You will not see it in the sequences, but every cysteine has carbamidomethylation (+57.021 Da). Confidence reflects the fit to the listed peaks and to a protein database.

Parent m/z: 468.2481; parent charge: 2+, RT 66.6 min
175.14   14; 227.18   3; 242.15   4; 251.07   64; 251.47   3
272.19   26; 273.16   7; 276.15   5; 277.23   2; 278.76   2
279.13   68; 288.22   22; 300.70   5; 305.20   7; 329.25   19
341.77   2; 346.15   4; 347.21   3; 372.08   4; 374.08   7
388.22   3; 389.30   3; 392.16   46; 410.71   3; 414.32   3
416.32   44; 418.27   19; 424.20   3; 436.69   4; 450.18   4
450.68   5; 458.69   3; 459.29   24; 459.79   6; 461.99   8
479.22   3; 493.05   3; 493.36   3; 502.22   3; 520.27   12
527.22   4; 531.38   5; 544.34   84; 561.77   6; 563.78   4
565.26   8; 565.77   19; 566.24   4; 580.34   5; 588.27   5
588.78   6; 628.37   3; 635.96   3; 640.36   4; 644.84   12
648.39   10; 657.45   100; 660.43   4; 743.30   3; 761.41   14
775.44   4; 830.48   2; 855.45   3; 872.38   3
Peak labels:
175.14  y1 +R
288.22  y2 +L
416.32  y3 +Q
544.34  y4 +Q
657.45  y5 +L
329.25  y5++
279.13  b2 +DY
392.16  b3 +L
520.27  b4 +Q
648.39  b5 +Q
761.41  b6 +L
640.36  y5-NH3
502.22  b4-H2O
743.30  b6-H2O
251.07  a2
459.29  parent-H2O++
Peptide call: DYLQQLR
Probability: 99%
Mods: none; Molecular formula: C41H66N12O13; Monoisotopic mass: 934.4872 Da; Precursor mass error: -6.0 ppm; Protein match: Mitogen-activated protein kinase (AB1Y20_005789, A0AB34J0F1); Location: 234-240; Taxon: Prymnesium parvum; Order not fixed by the main ion series: D1-Y2

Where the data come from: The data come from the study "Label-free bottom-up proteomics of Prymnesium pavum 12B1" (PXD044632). Sample species: Prymnesium parvum. Conditions of this sample: strain: 12B1; material: lyophilized cell pellet; extract: tryptic peptides (urea/SDS lysate). Peptides were generated by digestion with trypsin. The spectra come from Orbitrap Fusion, and fragmentation was by CID. Expect fragment mass errors of up to 0.5 m/z.